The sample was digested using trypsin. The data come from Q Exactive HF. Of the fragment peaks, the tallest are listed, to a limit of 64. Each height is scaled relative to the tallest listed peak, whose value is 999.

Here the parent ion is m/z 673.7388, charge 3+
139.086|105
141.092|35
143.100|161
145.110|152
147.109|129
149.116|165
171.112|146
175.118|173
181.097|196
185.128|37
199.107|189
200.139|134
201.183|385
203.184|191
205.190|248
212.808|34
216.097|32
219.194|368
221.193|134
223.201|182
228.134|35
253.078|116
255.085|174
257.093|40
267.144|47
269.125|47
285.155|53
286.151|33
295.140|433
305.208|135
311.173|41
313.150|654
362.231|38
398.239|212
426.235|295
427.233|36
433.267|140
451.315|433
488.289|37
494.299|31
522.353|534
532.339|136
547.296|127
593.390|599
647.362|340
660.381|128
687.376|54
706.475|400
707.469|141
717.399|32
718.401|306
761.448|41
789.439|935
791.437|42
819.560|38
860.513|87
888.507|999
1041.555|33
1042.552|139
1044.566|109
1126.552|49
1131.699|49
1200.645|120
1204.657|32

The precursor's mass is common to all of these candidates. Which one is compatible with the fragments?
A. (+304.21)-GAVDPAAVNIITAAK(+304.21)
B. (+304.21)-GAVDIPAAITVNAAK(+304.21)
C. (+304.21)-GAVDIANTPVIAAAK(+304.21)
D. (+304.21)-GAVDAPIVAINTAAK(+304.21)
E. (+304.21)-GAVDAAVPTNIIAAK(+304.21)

Answer: E
Series b and y, matched ions: 7 for A, 7 for B, 7 for C, 8 for D and 14 for E.

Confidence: 0.99
What each peak is: 888.507 = b7, 789.439 = b6, 313.150 = int PTN, 593.390 = y3, 522.353 = y2, 295.140 = int PTN-H2O, 451.315 = y1, 706.475 = y4, 647.362 = b4, 718.401 = b5, 426.235 = int PTNI, 181.097 = int PT-H2O, 199.107 = int PT, 171.112 = int AV, 433.267 = b2, 532.339 = b3, 200.139 = int NI-CO, 1200.645 = b10, 860.513 = a7, 1131.699 = y8, 761.448 = a6, 362.231 = b1, 819.560 = y5, 185.128 = int IA, 228.134 = int NI, 216.097 = int TN